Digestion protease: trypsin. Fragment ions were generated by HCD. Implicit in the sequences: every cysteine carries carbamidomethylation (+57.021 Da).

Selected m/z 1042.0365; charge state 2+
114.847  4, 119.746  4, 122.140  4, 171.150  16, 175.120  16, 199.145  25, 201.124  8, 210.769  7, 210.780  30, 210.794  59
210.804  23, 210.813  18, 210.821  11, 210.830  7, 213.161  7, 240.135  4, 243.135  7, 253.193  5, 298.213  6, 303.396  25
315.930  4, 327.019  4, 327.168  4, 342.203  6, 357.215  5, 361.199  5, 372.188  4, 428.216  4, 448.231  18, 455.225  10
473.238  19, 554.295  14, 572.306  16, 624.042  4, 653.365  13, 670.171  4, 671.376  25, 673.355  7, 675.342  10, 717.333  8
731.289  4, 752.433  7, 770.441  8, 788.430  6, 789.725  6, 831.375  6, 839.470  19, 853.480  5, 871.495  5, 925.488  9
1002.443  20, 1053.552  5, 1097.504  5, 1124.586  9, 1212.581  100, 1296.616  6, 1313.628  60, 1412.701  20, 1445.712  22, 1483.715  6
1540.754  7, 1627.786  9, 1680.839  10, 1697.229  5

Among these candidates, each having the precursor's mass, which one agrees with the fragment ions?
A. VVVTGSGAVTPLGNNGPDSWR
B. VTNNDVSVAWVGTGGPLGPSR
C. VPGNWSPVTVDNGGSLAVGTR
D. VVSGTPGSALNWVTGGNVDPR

Answer: A

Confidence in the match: confident, 99%
Matched peaks: y1 +R (175.120), y2 +W (361.199), y3 +S (448.231), y6 +GPD (717.333), y7 +N (831.375), y9 +GN (1002.443), y11 +PL (1212.581), y12 +T (1313.628), y13 +V (1412.701), y15 +GA (1540.754), y16 +S (1627.786), b2 +VV (199.145), b3 +V (298.213), b8 (671.376), b9 +V (770.441), b10 +T (871.495), b8-H2O (653.365), b9-H2O (752.433), b10-H2O (853.480), a2 (171.150), VT internal (201.124), VVTG internal (357.215)